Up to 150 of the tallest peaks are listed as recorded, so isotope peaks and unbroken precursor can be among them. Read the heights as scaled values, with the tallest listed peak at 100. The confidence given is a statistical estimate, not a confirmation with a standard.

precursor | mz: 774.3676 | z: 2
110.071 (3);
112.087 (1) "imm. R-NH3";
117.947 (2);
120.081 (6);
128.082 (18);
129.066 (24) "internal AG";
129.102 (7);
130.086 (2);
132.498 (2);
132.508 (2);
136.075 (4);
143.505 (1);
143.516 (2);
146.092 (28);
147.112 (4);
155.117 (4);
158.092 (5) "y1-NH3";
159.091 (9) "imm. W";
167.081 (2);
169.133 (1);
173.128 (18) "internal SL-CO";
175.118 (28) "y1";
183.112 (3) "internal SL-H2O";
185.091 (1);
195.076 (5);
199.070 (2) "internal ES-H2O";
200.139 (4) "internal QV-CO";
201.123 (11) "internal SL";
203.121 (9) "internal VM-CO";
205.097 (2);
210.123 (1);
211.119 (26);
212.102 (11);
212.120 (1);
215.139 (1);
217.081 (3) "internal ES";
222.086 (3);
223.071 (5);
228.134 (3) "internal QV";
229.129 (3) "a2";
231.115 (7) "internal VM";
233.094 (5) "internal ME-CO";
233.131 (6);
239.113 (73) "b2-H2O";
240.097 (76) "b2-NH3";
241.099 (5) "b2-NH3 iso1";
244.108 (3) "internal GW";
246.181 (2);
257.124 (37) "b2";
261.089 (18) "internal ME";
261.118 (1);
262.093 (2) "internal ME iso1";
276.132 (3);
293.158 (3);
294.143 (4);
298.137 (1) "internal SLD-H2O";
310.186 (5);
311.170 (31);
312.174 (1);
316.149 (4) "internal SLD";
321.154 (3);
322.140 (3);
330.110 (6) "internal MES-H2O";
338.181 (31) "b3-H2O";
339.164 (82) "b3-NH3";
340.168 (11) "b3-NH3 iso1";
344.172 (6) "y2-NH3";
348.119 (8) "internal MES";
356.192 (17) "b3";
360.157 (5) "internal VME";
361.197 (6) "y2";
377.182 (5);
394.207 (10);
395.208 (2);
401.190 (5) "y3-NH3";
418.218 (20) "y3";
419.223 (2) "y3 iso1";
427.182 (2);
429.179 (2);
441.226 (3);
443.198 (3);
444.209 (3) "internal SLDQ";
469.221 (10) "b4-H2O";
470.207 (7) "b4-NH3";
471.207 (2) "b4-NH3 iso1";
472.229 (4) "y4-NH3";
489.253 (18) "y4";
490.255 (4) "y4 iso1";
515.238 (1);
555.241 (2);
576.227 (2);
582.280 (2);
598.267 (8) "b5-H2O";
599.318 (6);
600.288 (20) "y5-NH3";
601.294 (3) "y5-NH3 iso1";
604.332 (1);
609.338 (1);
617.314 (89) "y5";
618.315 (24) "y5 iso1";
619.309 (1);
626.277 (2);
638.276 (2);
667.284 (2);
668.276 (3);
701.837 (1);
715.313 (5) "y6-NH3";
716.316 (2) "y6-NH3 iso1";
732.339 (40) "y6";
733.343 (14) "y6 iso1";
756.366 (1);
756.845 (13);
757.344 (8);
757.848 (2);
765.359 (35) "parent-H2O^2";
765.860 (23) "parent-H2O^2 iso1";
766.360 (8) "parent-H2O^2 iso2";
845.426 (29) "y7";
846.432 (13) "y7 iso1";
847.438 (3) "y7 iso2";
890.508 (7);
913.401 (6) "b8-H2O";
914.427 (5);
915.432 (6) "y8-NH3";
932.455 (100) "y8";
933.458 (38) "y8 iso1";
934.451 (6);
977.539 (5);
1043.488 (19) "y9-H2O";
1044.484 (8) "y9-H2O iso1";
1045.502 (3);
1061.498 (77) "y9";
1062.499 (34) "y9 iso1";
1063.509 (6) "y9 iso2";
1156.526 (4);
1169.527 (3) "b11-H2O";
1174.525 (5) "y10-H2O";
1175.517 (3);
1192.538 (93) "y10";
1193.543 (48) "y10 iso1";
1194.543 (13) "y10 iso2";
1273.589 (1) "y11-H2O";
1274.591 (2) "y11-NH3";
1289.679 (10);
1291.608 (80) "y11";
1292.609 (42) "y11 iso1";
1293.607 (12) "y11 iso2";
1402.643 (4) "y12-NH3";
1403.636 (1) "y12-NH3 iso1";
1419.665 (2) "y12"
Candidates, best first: {"QQVMESLDQAGWR": "very strong"}
PTMs: none | Chemical formula: C65H102N20O22S | Intensity explained: 82% | Backbone bonds with an ion: 12 of 12 | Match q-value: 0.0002 | Precursor neutral mass: 1546.721 Da | Stretches of unproven order: none

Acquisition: The digestion used trypsin. Dissociation method: HCD.